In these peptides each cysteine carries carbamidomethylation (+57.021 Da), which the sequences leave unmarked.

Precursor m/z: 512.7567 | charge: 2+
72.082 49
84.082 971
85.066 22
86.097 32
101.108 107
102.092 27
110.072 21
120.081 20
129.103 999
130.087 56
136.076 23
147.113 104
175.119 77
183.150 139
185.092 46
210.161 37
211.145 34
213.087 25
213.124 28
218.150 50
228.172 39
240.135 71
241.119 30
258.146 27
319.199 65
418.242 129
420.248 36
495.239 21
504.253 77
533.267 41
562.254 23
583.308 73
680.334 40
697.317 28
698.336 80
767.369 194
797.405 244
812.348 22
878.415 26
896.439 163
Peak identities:
| m/z | ion |
|---|---|
| 175.119 | y1 |
| 418.242 | y4 |
| 533.267 | y5 |
| 680.334 | y6 |
| 767.369 | y7 |
| 258.146 | b2 |
| 240.135 | b2-H2O |
| 241.119 | b2-NH3 |
| 101.108 | a1 |
| 72.082 | immonium V |
| 84.082 | immonium K-NH3 |
| 120.081 | immonium F |
Ranked matches:
1. KESFDGSVR	99%
PTMs: none
Chemical formula: C43H69N13O16
Matched intensity: 41%
Protein match: Nucleolin (NCL, P19338)
Specificity: one end was not made by the enzyme
Order not fixed by the main ion series: K1-E2, G6-V8

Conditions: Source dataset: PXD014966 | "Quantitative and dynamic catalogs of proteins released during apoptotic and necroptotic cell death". Species: Homo sapiens. Sample conditions: treatment: vehicle (DMSO); time: 7 h; method: label-free. The digestion used trypsin. The technique used to fragment the peptides was HCD.